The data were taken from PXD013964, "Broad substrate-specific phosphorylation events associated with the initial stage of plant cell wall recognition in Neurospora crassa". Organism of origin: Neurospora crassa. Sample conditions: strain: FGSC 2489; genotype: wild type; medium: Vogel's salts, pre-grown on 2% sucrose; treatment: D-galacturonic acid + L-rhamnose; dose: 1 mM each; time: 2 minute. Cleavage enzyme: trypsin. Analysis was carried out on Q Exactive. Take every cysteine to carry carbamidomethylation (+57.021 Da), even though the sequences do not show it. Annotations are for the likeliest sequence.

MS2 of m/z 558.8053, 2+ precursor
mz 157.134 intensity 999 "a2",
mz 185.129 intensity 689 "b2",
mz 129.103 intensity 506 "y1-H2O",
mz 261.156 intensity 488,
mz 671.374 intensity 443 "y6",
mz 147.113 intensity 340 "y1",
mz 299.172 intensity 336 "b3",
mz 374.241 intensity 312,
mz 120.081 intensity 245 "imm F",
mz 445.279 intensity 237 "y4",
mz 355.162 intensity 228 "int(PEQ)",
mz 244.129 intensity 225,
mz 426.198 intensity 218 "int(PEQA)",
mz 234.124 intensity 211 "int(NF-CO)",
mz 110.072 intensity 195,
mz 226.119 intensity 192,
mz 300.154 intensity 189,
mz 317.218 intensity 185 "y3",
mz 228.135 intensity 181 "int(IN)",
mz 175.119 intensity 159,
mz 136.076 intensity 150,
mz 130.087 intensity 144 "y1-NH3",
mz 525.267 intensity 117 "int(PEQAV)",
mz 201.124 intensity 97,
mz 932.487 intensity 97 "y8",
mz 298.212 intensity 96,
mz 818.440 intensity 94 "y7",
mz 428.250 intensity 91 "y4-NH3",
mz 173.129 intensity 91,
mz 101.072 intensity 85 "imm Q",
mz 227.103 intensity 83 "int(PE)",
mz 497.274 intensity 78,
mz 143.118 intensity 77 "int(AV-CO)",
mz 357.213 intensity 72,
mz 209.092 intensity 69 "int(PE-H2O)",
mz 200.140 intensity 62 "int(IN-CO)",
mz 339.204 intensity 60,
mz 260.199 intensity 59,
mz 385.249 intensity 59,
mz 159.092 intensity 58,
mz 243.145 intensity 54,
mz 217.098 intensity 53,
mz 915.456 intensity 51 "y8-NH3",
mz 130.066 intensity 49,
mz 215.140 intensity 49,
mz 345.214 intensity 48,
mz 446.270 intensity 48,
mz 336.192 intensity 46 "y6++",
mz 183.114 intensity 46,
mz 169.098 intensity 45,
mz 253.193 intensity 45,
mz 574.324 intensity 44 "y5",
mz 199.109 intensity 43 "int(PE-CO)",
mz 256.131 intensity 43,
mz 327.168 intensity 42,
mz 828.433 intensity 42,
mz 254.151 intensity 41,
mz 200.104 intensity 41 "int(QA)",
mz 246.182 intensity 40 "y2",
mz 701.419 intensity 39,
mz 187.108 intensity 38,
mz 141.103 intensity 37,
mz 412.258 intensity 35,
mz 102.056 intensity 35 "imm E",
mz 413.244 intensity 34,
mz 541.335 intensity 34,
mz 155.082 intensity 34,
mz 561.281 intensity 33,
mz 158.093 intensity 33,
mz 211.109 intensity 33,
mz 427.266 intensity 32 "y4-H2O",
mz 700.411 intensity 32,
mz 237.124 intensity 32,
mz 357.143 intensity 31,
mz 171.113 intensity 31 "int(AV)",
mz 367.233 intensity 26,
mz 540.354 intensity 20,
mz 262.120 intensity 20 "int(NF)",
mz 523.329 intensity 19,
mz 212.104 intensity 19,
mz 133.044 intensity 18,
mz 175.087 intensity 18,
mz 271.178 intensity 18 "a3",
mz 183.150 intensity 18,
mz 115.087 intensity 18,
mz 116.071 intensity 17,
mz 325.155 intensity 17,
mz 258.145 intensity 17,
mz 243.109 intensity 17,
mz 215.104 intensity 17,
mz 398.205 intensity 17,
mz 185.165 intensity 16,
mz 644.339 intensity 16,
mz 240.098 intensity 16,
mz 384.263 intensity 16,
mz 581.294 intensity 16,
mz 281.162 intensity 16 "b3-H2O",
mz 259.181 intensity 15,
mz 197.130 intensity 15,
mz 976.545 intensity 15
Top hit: AINFPEQAVK - near certain, 99%
Modifications: none; Molecular formula: C51H81N13O15; Calculated monoisotopic mass: 1115.5975 Da; Mass error: -1.3 ppm; Matched intensity: 61%; Bond coverage: 8 of 9; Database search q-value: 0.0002; Organism: Neurospora crassa; Precursor neutral mass: 1115.596 Da; Residues whose order the peaks leave open: A1-I2